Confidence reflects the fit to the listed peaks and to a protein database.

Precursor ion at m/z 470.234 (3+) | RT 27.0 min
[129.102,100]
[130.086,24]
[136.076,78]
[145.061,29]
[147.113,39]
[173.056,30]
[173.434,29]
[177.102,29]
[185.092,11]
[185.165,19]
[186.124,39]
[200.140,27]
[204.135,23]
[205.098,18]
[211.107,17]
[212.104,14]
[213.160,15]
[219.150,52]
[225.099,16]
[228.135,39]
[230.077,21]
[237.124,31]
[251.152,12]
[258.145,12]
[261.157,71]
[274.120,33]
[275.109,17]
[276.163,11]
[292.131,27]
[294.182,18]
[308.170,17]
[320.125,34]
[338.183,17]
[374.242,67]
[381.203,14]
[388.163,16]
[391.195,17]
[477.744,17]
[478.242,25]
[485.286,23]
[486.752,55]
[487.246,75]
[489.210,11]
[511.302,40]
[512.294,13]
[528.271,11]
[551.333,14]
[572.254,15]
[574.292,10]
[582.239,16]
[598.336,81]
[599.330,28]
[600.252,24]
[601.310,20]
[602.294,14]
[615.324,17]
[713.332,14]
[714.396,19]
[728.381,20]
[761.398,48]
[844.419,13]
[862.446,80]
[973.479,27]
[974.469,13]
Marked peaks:
- 147.113: y1 +K
- 204.135: y2 +G
- 261.157: y3 +G
- 374.242: y4 +L
- 511.302: y5 +H
- 598.336: y6 +S
- 761.398: y7 +Y
- 381.203: y7²⁺
- 862.446: y8 +T
- 173.056: b2 +DG
- 320.125: b3 +F
- 129.102: y1-H2O
- 130.086: y1-NH3
- 186.124: y2-H2O
- 973.479: y9-NH3
- 486.752: y9-H2O²⁺
- 487.246: y9-NH3²⁺
- 145.061: a2
- 292.131: a3
- 177.102: GF-CO internal
- 200.140: VQ-CO internal
- 205.098: GF internal
- 225.099: SH internal
- 228.135: VQ internal
- 251.152: HL internal
- 338.183: SHL internal
- 388.163: YSH internal
- 489.210: TYSH internal
- 136.076: immonium Y
Best candidate: DGFVQTYSHLGGK, 0.99
Formula: C63H93N17O20 | Calculated monoisotopic mass: 1407.6783 Da | Protein: Elongation factor Ts (tsf, Q8R600) | Location: 151-163 | Organism: Fusobacterium nucleatum | Measured neutral mass: 1407.680 Da | Residues whose order the peaks leave open: D1-G2, V4-Q5

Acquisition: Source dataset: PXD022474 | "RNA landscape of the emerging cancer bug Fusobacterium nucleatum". The sample was taken from Fusobacterium nucleatum subsp. nucleatum ATCC 23726. Sample details: strain: ATCC 23726. Proteolysis was carried out with trypsin. MS instrument: Orbitrap Fusion | fragmentation: HCD.